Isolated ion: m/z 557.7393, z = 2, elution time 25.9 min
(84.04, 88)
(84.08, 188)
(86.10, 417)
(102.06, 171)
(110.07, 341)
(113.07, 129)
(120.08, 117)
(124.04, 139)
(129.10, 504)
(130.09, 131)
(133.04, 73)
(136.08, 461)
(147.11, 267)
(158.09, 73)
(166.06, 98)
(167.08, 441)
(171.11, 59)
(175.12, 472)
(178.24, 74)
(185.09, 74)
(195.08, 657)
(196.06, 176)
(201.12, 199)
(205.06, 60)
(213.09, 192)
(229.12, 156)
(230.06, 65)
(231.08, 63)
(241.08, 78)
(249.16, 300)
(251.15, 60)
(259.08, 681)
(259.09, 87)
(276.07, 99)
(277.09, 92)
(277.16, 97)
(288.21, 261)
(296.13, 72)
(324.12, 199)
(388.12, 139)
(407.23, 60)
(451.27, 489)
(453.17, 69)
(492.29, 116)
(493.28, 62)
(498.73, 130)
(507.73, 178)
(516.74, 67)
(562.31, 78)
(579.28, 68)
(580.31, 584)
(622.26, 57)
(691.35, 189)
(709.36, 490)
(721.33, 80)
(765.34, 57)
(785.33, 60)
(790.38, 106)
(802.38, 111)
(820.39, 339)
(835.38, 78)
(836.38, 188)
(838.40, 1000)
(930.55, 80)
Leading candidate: EM[+15.9949]EEEYLR, 99%
Modified residues: oxidation on M2
Formula: C46H71N11O19S
Calculated monoisotopic mass: 1113.4648 Da
Mass error: -0.7 ppm
Explained intensity: 53%
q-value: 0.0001
Precursor neutral mass: 1113.464 Da
Order not fixed by the main ion series: E1-M2
Fragment ions:
(84.04, 88) "imm(E-H2O)"
(84.08, 188) "none"
(86.10, 417) "imm(L/I)"
(102.06, 171) "a1+"
(110.07, 341) "none"
(113.07, 129) "none"
(120.08, 117) "none"
(124.04, 139) "none"
(129.10, 504) "none"
(130.09, 131) "none"
(133.04, 73) "none"
(136.08, 461) "imm(Y)"
(147.11, 267) "none"
(158.09, 73) "y1-NH3+"
(166.06, 98) "none"
(167.08, 441) "none"
(171.11, 59) "none"
(175.12, 472) "y1+"
(178.24, 74) "none"
(185.09, 74) "none"
(195.08, 657) "none"
(196.06, 176) "none"
(201.12, 199) "none"
(205.06, 60) "none"
(213.09, 192) "b2-CH4SO+"
(229.12, 156) "none"
(230.06, 65) "none"
(231.08, 63) "none"
(241.08, 78) "int. EE-H2O"
(249.16, 300) "int. YL-CO"
(251.15, 60) "none"
(259.08, 681) "b2-H2O+"
(259.09, 87) "int. EE"
(276.07, 99) "none"
(277.09, 92) "b2+"
(277.16, 97) "int. YL"
(288.21, 261) "y2+"
(296.13, 72) "none"
(324.12, 199) "none"
(388.12, 139) "b3-H2O+"
(407.23, 60) "none"
(451.27, 489) "y3+"
(453.17, 69) "none"
(492.29, 116) "none"
(493.28, 62) "none"
(498.73, 130) "none"
(507.73, 178) "none"
(516.74, 67) "none"
(562.31, 78) "y4-H2O+"
(579.28, 68) "none"
(580.31, 584) "y4+"
(622.26, 57) "none"
(691.35, 189) "y5-H2O+"
(709.36, 490) "y5+"
(721.33, 80) "none"
(765.34, 57) "none"
(785.33, 60) "none"
(790.38, 106) "none"
(802.38, 111) "none"
(820.39, 339) "y6-H2O+"
(835.38, 78) "none"
(836.38, 188) "none"
(838.40, 1000) "y6+"
(930.55, 80) "none"

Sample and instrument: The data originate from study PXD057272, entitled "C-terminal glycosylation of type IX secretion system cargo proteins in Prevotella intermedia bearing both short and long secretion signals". Source species: Prevotella intermedia ATCC 25611 = DSM 20706. Recorded for this sample: strain: ATCC 25611; medium: brain-heart infusion and tryptic soy broth with hemin, vitamin K and cysteine; time: 24 h growth. Digest: trypsin. Acquisition instrument: Orbitrap Fusion Lumos.